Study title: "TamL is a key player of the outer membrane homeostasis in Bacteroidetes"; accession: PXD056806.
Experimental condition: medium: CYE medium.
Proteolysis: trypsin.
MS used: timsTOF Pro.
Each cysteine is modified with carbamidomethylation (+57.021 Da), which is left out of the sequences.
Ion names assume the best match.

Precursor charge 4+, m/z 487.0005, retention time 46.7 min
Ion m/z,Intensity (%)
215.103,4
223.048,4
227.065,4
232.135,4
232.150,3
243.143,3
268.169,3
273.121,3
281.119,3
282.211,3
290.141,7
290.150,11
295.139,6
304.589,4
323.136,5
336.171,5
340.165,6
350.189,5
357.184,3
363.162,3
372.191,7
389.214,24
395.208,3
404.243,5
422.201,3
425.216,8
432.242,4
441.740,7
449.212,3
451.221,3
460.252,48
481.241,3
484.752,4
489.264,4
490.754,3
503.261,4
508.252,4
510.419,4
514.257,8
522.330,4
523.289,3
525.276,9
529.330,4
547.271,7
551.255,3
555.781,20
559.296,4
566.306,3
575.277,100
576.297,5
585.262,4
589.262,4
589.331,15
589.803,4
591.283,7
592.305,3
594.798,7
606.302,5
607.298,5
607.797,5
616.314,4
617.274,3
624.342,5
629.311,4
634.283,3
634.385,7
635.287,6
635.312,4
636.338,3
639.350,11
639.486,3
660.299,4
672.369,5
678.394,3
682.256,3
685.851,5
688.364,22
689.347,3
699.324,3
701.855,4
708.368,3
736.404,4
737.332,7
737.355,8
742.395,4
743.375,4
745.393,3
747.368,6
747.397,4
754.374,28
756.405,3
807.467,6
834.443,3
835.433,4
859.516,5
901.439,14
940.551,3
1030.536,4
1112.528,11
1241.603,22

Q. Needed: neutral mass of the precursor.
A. It comes to 1943.973 Da, via (m/z − 1.00728) × 4.

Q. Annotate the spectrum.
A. internal-VD (215.103); internal-NK (243.143); y(2)-NH3 (273.121); y(2) (290.150); y(6)-NH3++ (336.171); b(3)-NH3 (340.165); b(3) (357.184); y(3)-NH3 (372.191); y(3) (389.214); y(4) (460.252); b(9)-H2O++ (489.264); b(5)-NH3 (508.252); b(5) (525.276); b(10)-NH3++ (547.271); b(10)++ (555.781); y(5) (575.277); y(10)-H2O++ (594.798); b(6) (624.342); b(11)++ (629.311); internal-PAVDKQ (639.350); b(12)++ (685.851); y(6) (688.364); y(12)-H2O++ (701.855); b(13)++ (743.375); y(7) (835.433)

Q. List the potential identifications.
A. NNKPAVDKQDFLDAVDR (99%)

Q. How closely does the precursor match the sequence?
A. The expected m/z is 486.9998, making the error +1.4 ppm.